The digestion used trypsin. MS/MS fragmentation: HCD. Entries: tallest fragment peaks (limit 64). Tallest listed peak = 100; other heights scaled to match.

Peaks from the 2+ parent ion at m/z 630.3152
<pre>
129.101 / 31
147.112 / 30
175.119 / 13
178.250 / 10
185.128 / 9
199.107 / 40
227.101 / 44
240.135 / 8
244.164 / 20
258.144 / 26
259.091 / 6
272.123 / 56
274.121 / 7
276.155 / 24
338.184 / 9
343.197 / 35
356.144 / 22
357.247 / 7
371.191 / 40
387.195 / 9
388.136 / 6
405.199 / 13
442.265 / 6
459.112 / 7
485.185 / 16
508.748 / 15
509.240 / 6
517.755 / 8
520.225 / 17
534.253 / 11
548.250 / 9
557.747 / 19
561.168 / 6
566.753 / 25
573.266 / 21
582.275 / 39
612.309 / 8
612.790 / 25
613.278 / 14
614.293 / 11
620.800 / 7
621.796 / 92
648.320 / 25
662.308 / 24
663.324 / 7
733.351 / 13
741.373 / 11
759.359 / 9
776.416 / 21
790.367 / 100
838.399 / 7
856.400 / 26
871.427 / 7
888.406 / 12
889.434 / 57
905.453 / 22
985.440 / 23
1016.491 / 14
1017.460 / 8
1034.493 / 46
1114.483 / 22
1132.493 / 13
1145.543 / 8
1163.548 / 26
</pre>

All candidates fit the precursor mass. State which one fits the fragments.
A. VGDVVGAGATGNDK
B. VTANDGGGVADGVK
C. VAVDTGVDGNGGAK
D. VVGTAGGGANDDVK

Option A. Looking at matched b and y ions, we get 8 for A, 1 for B, 2 for C and 1 for D.

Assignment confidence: 99%
Explained peaks: 147.11 y1 | 534.25 y5 | 662.31 y7 | 733.35 y8 | 790.37 y9 | 889.43 y10 | 272.12 b3 | 371.19 b4 | 871.43 y10-H2O | 129.10 a2 | 343.20 a4 | 621.80 p-NH3++